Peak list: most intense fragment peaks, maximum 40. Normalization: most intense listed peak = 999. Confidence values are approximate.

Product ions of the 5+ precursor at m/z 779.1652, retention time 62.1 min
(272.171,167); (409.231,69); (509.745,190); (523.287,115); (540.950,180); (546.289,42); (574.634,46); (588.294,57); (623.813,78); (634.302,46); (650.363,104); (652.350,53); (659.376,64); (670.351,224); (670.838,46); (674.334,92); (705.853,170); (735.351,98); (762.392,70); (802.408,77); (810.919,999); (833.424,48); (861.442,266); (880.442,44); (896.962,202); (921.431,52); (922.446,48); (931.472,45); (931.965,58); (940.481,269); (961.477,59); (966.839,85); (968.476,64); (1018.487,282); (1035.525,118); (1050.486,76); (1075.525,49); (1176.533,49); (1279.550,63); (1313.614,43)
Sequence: KEHGVVPQADNATPSERFEGPYTDFTPWTTEEQK (90%)
Monoisotopic mass: 3890.8024 Da
Error: -3.3 ppm
Matched intensity: 22%
Cleavages seen: 10 of 33
Taxon: Homo sapiens
Observed mass: 3890.790 Da
Residues whose order the peaks leave open: K1-V6, P7-N11, P14-G20, P21-D24, F25-T26, T30-K34
Explained peaks: {"y8^2+": 509.745, "b11^2+": 588.294, "b12^2+": 623.813, "y5": 634.302, "b6": 650.363, "b13^2+": 674.334, "y6": 735.351, "y7": 921.431, "y8": 1018.487, "b20^2+": 1075.525, "b24^2+": 1313.614}

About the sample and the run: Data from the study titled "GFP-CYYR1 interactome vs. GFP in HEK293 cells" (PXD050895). Organism: Homo sapiens. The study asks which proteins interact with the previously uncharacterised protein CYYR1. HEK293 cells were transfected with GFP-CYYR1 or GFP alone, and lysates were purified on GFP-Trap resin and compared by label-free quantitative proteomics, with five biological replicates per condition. Sample conditions: strain: HEK293; material: cell lysate; extract: GFP-Trap affinity pull-down. Protein digestion was performed with trypsin. Spectra were acquired by HCD fragmentation; the instrument was Q Exactive HF-X.